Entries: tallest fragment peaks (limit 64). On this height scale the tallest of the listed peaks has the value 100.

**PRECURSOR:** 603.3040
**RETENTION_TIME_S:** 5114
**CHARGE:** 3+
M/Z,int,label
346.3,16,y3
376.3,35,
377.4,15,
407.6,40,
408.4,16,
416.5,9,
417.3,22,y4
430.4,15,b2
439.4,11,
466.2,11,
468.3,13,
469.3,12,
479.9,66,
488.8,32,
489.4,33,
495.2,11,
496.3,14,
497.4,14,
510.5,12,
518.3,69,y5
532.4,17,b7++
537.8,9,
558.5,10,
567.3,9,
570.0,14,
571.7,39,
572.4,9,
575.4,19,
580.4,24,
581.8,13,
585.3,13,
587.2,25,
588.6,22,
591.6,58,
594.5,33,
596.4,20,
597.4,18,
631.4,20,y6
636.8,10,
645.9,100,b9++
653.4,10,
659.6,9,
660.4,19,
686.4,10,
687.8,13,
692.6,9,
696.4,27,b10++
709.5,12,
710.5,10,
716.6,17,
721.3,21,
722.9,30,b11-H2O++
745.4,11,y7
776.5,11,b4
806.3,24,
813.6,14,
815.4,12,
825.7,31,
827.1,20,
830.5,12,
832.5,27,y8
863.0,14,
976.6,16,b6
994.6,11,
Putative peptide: (+229.16)-EAC(+57.02)WTVSNITAGNR (0.99)
PTMs: a TMT 6/10/11-plex tag on the N-terminus and carbamidomethylation on C3
Formula: C73[13C]4H123N22[15N]O25S
Theoretical neutral mass: 1806.8886 Da
Cleavages seen: 8 of 13
Organism: Homo sapiens
Precursor neutral mass: 1806.890 Da
Order not fixed by the main ion series: E1-A2, C3-W4, T5-V6, G12-R14

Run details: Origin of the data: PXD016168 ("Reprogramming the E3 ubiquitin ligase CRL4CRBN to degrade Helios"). Sampled organism(s): Homo sapiens. Sample conditions: run type: fraction series; strain: Jurkat; material: cells; health: T-cell acute lymphoblastic leukemia cell line; time: 4 hours; tmt channels: vehicle (DMSO) x3, ALV1 1 µM, ALV2 1 µM; fraction: 24. The protease used was trypsin. Spectra were acquired by CID fragmentation; the instrument was Orbitrap Fusion Lumos. Fragment tolerance: 0.5 m/z.